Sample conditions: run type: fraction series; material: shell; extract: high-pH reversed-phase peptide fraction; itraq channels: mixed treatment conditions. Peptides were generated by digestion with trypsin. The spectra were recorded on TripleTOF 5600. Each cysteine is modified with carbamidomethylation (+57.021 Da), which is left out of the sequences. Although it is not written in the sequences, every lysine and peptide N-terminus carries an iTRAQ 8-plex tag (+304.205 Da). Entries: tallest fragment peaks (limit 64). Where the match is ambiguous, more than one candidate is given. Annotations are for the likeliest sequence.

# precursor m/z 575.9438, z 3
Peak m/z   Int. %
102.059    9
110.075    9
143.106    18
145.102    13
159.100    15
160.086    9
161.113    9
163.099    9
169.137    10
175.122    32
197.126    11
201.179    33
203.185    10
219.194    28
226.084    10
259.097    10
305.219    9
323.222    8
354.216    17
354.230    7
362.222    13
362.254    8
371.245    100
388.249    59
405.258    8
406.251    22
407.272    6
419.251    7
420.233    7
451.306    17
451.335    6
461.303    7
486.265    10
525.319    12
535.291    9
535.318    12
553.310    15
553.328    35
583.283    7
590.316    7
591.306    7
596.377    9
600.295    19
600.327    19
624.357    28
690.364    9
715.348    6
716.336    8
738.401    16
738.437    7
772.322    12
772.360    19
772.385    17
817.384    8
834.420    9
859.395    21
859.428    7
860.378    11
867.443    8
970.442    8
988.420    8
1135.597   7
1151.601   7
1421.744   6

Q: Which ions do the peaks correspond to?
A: y1+ at 175.122, y3+ at 371.245, y4+ at 486.265, y6+ at 715.348, y7+ at 772.360, y8+ at 859.395, y9+ at 988.420, b2+ at 553.328, b3+ at 624.357, b4+ at 738.401, b5+ at 867.443, y3-NH3+ at 354.216, y5-NH3+ at 583.283, b2-H2O+ at 535.318, a3+ at 596.377

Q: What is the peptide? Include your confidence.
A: {"TFANESGDNDPVR": "99%"}

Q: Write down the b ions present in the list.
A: b2, b3, b4 and b5.

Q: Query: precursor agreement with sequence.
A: The m/z calculates to 575.9497, so the error is -10.2 ppm.